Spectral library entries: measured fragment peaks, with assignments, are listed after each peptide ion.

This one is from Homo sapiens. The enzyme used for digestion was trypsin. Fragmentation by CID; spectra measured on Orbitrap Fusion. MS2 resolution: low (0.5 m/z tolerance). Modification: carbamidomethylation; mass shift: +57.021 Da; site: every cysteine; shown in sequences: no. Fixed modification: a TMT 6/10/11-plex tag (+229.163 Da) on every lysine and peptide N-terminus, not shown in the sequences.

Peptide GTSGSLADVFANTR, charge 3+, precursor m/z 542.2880
276.11 31 y2+
354.19 28 y6++
357.84 70
366.74 97 b6++
372.19 55 y3-H2O+
373.15 26
386.92 16
390.21 146 y3+
391.17 22 y3+ M+1
401.63 12
402.30 213 b7++
411.85 15
443.23 49 y4-H2O+
444.25 31
447.37 24
450.94 25
459.84 166 b8++
461.22 217 y4+
462.22 30 y4+ M+1
478.67 15
485.50 14
495.40 33
499.65 33
500.46 59
508.53 19
509.50 999 b9++
521.42 16
529.58 13
530.56 99
533.35 15
536.39 571 precursor-H2O+++
537.66 15
549.12 25
573.81 39 b10-H2O++
581.86 15
582.92 462 b10++
584.36 17
590.24 81 y5-H2O+
591.35 78
592.37 16
601.13 27
608.31 579 y5+
609.46 113 y5+ M+1
618.58 480 b11++
620.37 13
635.33 22
640.40 13
675.72 32
696.37 24
697.38 86
699.23 60
707.36 52 y6+
726.07 73
732.68 72
748.94 47
803.38 34 b7+
804.35 20
822.40 99 y7+
823.49 31 y7+ M+1
893.44 25 y8+
918.49 153 b8+
919.58 43 b8+ M+1
1017.49 29 b9+
1018.55 25
Certainty: high

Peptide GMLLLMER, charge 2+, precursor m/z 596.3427
175.02 61 y1+
230.08 87
269.01 46
287.08 64
323.30 57
361.29 56
376.25 431
377.11 79
418.19 170 b2+
464.60 43
472.61 42
474.15 66
475.34 360
489.38 248
490.31 122
513.53 54
514.16 55
516.88 52
523.04 51
525.74 39
527.73 46
531.41 157 b3+
532.29 497
533.54 105
542.24 40
558.08 82
563.52 48
571.88 540
573.11 63
574.97 111
575.66 63
586.37 47
587.43 153 precursor-H2O++
590.35 100
627.72 116
628.42 999
631.59 47
632.25 127
644.31 299 b4+ or y5-NH3+
645.42 151
657.00 962
661.27 81 y5+
669.91 38
702.30 205
703.30 140
705.77 40
706.62 901
717.87 58
757.47 440 b5+
774.73 96
831.68 51
888.60 295 b6+
905.35 81 y7+
962.32 118
989.51 68 a7+
1016.55 50
1017.63 400 b7+
1018.54 40 b7+ M+1
1029.41 101
1030.41 78
1033.57 312
1034.59 309
1035.47 185
1036.62 94
Certainty: high

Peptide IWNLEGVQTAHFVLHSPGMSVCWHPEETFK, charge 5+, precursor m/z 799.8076
376.17 63 y1+
490.20 141
490.96 107
624.47 64 y3+
627.01 126
643.36 105 b3+
645.63 673
659.43 355 b15+++
674.69 271 y15+++
678.93 154
688.37 994 b16+++
714.54 84
731.76 69
732.57 79
735.45 101 y4-H2O+
739.62 118
740.48 69
743.90 108
750.80 69
753.40 59 y4+
755.17 75
756.01 100
757.09 62
778.84 113
781.68 61 y10++
793.05 198
813.59 90 b12++
825.11 185 y11++
826.01 66
834.25 92
839.70 73
862.92 69 b13++
863.62 124
879.86 216
885.87 375 y20+++
891.14 79
909.77 103
919.38 201
920.32 411
937.73 78
942.53 148 b6+
943.40 375
967.43 333 y14++
968.35 999
974.09 82
974.81 69
979.59 442 y6+
980.77 344 y6+ M+1
986.18 137
988.58 351
991.46 61
997.31 74
1000.69 191
1006.81 143
1011.14 173 y15++
1012.15 113
1022.82 133 b16-H2O++
1023.64 100
1031.48 152
1032.27 301
1038.14 173
1041.54 94 b7+
1042.56 78 b7+ M+1
1075.03 67
Certainty: high